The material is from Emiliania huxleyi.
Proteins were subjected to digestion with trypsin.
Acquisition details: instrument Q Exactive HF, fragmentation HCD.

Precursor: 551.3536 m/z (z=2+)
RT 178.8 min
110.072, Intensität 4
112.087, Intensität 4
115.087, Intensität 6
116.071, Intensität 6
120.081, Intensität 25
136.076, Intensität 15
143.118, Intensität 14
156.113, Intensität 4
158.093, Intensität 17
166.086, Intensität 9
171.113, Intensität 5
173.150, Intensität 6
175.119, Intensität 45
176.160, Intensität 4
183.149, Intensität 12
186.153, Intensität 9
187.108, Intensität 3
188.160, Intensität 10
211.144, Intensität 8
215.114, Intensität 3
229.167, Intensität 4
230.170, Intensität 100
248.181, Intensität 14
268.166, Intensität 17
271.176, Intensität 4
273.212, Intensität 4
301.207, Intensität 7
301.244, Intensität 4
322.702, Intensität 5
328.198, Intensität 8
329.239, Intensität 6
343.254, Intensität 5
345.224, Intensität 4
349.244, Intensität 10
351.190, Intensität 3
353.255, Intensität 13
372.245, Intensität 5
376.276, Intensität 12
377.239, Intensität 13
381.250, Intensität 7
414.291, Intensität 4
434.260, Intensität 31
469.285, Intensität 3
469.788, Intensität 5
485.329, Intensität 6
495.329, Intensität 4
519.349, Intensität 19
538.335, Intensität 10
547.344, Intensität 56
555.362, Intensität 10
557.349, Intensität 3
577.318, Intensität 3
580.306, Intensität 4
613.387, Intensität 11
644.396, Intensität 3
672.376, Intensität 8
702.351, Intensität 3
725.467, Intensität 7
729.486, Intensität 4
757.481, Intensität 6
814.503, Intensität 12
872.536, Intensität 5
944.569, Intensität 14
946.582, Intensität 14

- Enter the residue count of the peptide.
  It contains 8 residues.

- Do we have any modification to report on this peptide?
  Yes, it has a TMT 6/10/11-plex tag on the N-terminus.

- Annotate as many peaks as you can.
  175.119 (y1+); 345.224 (y3+); 555.362 (y5+); 725.467 (y7+); 377.239 (b1+); 434.260 (b2+); 547.344 (b3+); 644.396 (b4+); 757.481 (b5+); 814.503 (b6+); 158.093 (y1-NH3+); 271.176 (y2-NH3+); 328.198 (y3-NH3+); 538.335 (y5-NH3+); 349.244 (a1+); 519.349 (a3+); 729.486 (a5+); 268.166 (internal GLP); 381.250 (internal GLPL); 112.087 (Imm-R-NH3); 120.081 (Imm-F); 230.170 (tag ion)

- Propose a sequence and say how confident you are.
  [TMT6plex]-FGLPLGIR
Assignment confidence: almost certain

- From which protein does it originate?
  RNA helicase (EMIHUDRAFT_429118, R1FDM8), residues 224 to 231 (shared; other genes: 1).

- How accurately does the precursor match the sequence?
  theoretical_mz=551.3527; error=+1.6 ppm.

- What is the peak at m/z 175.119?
  The ion observed at m/z 175.119 is y1+. It represents the last residue (R), charge 1+.

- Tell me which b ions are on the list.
  b1, b2, b3, b4, b5 and b6.